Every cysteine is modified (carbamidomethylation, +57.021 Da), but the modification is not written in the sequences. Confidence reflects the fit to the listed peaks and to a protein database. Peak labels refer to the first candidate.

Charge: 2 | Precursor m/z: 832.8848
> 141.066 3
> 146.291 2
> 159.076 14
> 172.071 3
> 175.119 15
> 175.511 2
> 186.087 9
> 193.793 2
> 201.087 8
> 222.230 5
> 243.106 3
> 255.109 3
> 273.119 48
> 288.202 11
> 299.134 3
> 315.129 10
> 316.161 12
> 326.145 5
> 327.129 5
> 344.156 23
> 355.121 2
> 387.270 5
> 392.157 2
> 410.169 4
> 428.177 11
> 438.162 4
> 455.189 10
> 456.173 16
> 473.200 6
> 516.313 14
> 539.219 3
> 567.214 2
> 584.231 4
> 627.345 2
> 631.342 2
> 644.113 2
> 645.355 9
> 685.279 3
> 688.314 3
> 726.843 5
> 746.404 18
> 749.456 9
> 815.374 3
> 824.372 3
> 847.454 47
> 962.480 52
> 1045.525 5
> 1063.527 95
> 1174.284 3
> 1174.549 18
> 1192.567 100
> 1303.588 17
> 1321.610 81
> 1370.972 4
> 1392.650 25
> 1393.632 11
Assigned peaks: 175.119 -> y1 +R | 288.202 -> y2 +L | 387.270 -> y3 +V | 516.313 -> y4 +E | 645.355 -> y5 +E | 746.404 -> y6 +T | 847.454 -> y7 +T | 962.480 -> y8 +D | 1063.527 -> y9 +T | 1192.567 -> y10 +E | 1321.610 -> y11 +E | 1392.650 -> y12 +A | 159.076 -> b2 +TG | 273.119 -> b3 +N | 344.156 -> b4 +A | 473.200 -> b5 +E | 627.345 -> y5-H2O | 1045.525 -> y9-H2O | 1174.549 -> y10-H2O | 1303.588 -> y11-H2O | 688.314 -> y12-NH3++ | 141.066 -> b2-H2O | 255.109 -> b3-H2O | 326.145 -> b4-H2O | 327.129 -> b4-NH3 | 455.189 -> b5-H2O | 456.173 -> b5-NH3 | 584.231 -> b6-H2O | 685.279 -> b7-H2O | 316.161 -> a4 | 824.372 -> precursor-NH3++ | 172.071 -> int. GN | 186.087 -> int. NA | 201.087 -> int. AE | 243.106 -> int. GNA | 315.129 -> int. NAE
Proposed peptides:
  TGNAEETDTTEEVLR - confident
Mods: none
Elemental formula: C66H109N19O31
Calculated monoisotopic mass: 1663.7537 Da
Error: +0.8 ppm
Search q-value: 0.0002
Neutral mass: 1663.755 Da
Order taken from the database: T1-G2

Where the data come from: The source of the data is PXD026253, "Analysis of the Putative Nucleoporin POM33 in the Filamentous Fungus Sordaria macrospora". The sample derives from Sordaria macrospora. Mycelium grown 3 d in liquid BMM; anti-TagRFP-T immunoprecipitation on Protein G Dynabeads; SDS-PAGE, lanes cut into 4 pieces, tryptic in-gel digestion, C18 StageTips; nanoLC C18 94 min gradient, Q Exactive HF, top10 HCD DDA; MaxQuant LFQ. Sample conditions: material: mycelium; medium: biomalt maize medium (BMM), liquid; time: 3 days growth; extract: anti-TagRFP-T pulldown, in-gel tryptic digest. The protease here was trypsin. The peptides were measured on Q Exactive HF. Peaks come from MaxQuant's processed lists, in which most multiply charged fragments are given as 1+.